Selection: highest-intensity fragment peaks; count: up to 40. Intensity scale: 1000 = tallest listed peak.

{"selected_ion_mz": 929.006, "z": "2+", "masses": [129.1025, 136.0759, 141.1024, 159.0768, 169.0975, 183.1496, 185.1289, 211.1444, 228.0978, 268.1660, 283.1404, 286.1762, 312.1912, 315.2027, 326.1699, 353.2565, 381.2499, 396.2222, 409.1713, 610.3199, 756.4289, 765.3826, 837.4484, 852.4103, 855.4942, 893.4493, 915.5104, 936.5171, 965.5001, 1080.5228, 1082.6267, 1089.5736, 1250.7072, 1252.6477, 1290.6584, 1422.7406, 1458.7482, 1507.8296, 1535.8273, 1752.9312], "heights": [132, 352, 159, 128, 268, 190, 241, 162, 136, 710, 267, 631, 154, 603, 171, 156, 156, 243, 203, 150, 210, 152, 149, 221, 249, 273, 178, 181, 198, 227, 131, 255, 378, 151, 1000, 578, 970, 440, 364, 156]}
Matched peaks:
  765.3826 y6
  852.4103 y7
  965.5001 y8
  1080.5228 y9
  1290.6584 y11
  1458.7482 y13
  185.1289 b2
  286.1762 b3
  129.1025 y1-H2O
  268.1660 b3-H2O
  381.2499 b4-H2O
  312.1912 internal TLP
  326.1699 internal PLD
Leading candidate: LATLPAPLDLSAW[Trp->Kynurenin]DIEK 0.80; alternatively other 0.20

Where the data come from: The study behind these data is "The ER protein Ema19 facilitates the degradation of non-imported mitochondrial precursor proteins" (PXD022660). Organisms in this study: Chlamydomonas reinhardtii and Saccharomyces cerevisiae. The study asks how the ER membrane protein Ema19 affects the fate of mitochondrial precursor proteins that fail to be imported in yeast. The sample: material: cell lysate; medium: full medium with 2% glucose; extract: GFP-Trap co-immunoprecipitation, on-bead tryptic digest. The sample was digested using trypsin. The instrument in this experiment was Q Exactive HF. Processing: isotope clusters collapsed and converted to charge 1; other peaks left as measured.